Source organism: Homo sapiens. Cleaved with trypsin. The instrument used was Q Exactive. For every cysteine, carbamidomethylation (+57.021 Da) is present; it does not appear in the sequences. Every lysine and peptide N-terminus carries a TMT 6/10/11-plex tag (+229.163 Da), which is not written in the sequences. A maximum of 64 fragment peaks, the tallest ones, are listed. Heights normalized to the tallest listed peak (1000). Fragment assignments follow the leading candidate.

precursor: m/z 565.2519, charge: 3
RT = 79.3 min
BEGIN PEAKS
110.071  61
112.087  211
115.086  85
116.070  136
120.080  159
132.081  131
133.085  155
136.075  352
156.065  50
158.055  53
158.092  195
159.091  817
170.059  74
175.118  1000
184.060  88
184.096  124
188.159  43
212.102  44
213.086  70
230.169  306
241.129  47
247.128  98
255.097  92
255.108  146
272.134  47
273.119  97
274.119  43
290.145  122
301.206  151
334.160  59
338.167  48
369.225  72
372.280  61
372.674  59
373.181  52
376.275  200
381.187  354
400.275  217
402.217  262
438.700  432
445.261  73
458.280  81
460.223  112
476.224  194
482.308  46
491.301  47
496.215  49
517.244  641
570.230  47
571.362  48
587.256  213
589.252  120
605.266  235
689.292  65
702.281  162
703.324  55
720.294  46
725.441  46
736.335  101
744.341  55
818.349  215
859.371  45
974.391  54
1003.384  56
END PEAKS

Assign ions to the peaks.
mz,ion
175.118,y1 +R
290.145,y2 +D
476.224,y3 +W
605.266,y4 +E
381.187,y5^2+ +R
438.700,y6^2+ +D
496.215,y7^2+ +N(+0.98)
589.252,y8^2+ +W
402.217,b2 +GD
517.244,b3 +D
703.324,b4 +W
818.349,b5 +N(+0.98)
158.092,y1-17
272.134,y2-18
273.119,y2-17
587.256,y4-18
744.341,y5-17
372.674,y5-17^2+
859.371,y6-17
974.391,y7-17
112.087,imm R-17
159.091,imm W
230.169,intact tag

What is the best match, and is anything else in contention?
GDDWN(+0.98)DREWDR (firm, 99%)

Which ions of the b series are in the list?
b2, b3, b4 and b5.

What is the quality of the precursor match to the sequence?
Using the theoretical m/z of 565.2516, one obtains an error of +0.4 ppm.

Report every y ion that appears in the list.
y1, y2, y3, y4, y5, y6, y7 and y8.

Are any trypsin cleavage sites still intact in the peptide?
1 left uncut: after R7.